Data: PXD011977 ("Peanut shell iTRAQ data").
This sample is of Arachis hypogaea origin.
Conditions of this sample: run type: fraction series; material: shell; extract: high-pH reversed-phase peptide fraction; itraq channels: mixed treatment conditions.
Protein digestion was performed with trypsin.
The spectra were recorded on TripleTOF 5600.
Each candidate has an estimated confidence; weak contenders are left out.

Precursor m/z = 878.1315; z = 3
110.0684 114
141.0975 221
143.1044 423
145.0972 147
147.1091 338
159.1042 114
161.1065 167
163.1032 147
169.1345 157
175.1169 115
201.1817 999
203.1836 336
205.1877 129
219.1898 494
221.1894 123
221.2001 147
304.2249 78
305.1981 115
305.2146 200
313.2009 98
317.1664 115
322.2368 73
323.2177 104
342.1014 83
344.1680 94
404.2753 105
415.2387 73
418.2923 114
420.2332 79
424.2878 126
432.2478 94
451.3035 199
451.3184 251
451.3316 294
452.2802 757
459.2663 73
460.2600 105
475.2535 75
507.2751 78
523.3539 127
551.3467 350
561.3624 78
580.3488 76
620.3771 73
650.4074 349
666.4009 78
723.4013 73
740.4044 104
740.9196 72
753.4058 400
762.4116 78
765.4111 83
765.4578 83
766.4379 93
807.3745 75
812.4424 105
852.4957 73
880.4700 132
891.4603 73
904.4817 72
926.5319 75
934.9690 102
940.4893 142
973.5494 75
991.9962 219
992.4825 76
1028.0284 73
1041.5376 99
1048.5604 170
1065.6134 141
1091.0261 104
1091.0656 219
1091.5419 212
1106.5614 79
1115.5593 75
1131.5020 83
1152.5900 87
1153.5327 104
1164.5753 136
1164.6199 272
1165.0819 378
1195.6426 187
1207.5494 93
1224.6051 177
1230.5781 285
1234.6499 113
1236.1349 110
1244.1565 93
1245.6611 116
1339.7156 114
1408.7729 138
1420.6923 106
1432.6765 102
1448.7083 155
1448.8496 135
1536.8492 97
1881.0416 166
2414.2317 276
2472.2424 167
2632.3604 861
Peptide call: (itraq8)-FVSDVGRFPVAGSEDDAQK(itraq8) [0.99]
Modified residues: an iTRAQ 8-plex tag on the N-terminus and an iTRAQ 8-plex tag on K19
Chemical formula: C102[13C]14H182N30[15N]2O37
Monoisotopic mass: 2631.3754 Da
Matched intensity: 30%
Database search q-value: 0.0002
From protein: E1 ubiquitin-activating enzyme (Ahy_A07g032472, A0A445C6Y4)
Measured neutral mass: 2631.373 Da
Order not shown by the fragments: S3-D4, V5-R7, F8-V10, A17-Q18
Marked peaks: {"305.2146": "intact tag", "313.2009": "internal-VGR", "424.2878": "a1+", "451.3184": "y1+", "452.2802": "b1+", "523.3539": "a2+", "551.3467": "b2+", "561.3624": "y2-H2O+", "620.3771": "b3-H2O+", "650.4074": "y3+", "740.4044": "b11++", "753.4058": "b4+", "812.4424": "b13++", "880.4700": "y5+", "940.4893": "y15++", "991.9962": "b16++", "992.4825": "y6-NH3+", "1041.5376": "y17++", "1048.5604": "b7-NH3+", "1065.6134": "b7+", "1091.0656": "y18++", "1091.5419": "b18++", "1195.6426": "b8-NH3+", "1224.6051": "y9+", "1408.7729": "b10+", "1536.8492": "b12+"}